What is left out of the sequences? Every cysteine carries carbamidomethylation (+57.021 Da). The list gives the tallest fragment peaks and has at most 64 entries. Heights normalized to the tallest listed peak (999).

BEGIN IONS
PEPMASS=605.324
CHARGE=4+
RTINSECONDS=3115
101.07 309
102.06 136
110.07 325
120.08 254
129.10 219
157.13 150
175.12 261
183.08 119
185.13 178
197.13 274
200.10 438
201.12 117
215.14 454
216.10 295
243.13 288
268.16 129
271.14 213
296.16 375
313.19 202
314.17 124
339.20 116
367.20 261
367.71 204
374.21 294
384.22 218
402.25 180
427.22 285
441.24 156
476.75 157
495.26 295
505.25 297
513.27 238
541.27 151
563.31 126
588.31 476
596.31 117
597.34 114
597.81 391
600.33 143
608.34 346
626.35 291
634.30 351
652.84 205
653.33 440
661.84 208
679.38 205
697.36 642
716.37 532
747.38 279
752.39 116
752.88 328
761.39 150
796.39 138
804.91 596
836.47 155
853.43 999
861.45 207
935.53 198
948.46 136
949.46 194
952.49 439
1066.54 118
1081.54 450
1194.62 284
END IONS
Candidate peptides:
1. ELAAQLALSQAQLEVHQGEVQR, very high
PTMs: none | Elemental formula: C103H172N32O35 | Theoretical neutral mass: 2417.2663 Da | Share of listed intensity explained: 77% | Neutral mass: 2417.267 Da | Order not fixed by the main ion series: E1-L2, A4-Q5, G18-E19, V20-Q21
Interpreted peaks: Q immonium 101.07, a1 102.06, H immonium 110.07, LA-CO internal 157.13, y1 175.12, LA internal 185.13, AQ internal 200.10, LS internal 201.12, a2 215.14, SQ internal 216.10, b2 243.13, AAQ internal 271.14, b3-H2O 296.16, AQL internal 313.19, b3 314.17, b4-H2O 367.20, LAAQ internal 384.22, y3 402.25, y7++ 427.22, y8++ 476.75, b5-H2O 495.26, b5 513.27, y9++ 541.27, y5 588.31, y10++ 597.81, b6-H2O 608.34, b6 626.35, y11-H2O++ 652.84, y11-NH3++ 653.33, y11++ 661.84, b7-H2O 679.38, y12++ 697.36, y6 716.37, y13-H2O++ 752.39, y13-NH3++ 752.88, y13++ 761.39, y14-NH3++ 796.39, y14++ 804.91, y7 853.43, y15++ 861.45, y8 952.49, y9 1081.54, y10 1194.62

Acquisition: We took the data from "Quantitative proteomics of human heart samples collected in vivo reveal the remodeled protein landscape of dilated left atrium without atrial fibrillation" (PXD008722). Species sampled: Homo sapiens. Sample details: material: right atrium biopsy; clinical group: mitral valve regurgitation; fraction: 3. Protease: trypsin. MS/MS on Q Exactive, fragmentation by HCD.